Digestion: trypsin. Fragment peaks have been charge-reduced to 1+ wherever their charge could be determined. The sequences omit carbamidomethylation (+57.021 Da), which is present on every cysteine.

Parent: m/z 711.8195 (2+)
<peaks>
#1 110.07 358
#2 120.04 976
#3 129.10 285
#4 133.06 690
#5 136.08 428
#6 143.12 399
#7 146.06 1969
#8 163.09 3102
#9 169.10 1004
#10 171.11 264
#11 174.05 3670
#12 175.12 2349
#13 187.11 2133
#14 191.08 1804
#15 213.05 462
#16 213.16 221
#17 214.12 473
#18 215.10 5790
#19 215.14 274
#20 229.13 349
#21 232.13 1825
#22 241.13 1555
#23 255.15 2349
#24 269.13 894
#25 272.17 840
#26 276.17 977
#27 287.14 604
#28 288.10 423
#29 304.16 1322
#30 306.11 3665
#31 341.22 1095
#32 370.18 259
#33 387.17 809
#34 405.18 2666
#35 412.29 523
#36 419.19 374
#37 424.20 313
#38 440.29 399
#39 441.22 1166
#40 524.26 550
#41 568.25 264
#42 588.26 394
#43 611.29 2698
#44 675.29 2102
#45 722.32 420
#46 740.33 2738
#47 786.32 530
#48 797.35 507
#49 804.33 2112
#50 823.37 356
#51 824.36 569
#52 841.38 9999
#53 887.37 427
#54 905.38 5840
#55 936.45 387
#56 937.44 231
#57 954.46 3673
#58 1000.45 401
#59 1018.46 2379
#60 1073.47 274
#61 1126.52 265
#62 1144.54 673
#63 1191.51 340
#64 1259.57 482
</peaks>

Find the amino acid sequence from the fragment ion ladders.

Precursor m/z = 711.8195, charge = 2+, neutral mass = 1421.624 Da.

Take water plus a proton (19.018) as the start and read the y series from the C-terminus:
y1 175.12: +156.10 = R
y2 304.16: +129.04 = E
y3 441.22: +137.06 = H
y4 588.26: +147.04 = M(+15.99)
y5 675.29: +87.03 = S
y6 804.33: +129.04 = E
y7 905.38: +101.05 = T
y8 1018.46: +113.08 = L/I
From the last y ion to the whole peptide (MH+): 404.17 = a stretch of undetermined residues

b ladder as read from the N-terminus, with a proton (1.007) as the base:
b2 215.10: +214.09 = a gap consistent with D + V
b3 405.18: +190.08 = W(+3.99)

Partial sequence: <gap 214.09>W[Trp->Kynurenin]LTESM[Oxidation]HER. Mass does not tell L from I, so L stands for either.

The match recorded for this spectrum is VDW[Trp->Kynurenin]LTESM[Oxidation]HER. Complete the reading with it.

214.09 = VD (calculated 214.095)
The whole peptide comes to 1421.625 Da, against 1421.624 measured.

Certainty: 90%
Peak assignments: y7-CH4SO at 841.38 | y7 at 905.38 | b2 at 215.10 | y8-CH4SO at 954.46 | y6-CH4SO at 740.33 | y5-CH4SO at 611.29 | b3 at 405.18 | y8 at 1018.46 | y1 at 175.12 | a2 at 187.11 | y6 at 804.33 | y5 at 675.29 | y2 at 304.16 | y3 at 441.22 | b3-H2O at 387.17 | y9-CH4SO at 1144.54 | y2-NH3 at 287.14 | y4-CH4SO at 524.26 | y6-H2O at 786.32 | y10-CH4SO at 1259.57 | y7-H2O at 887.37 | y8-H2O at 1000.45 | y4 at 588.26 | int(DW[Trp->Kynurenin]L) at 419.19 | imm H at 110.07 | y9-NH3 at 1191.51 | y3-NH3 at 424.20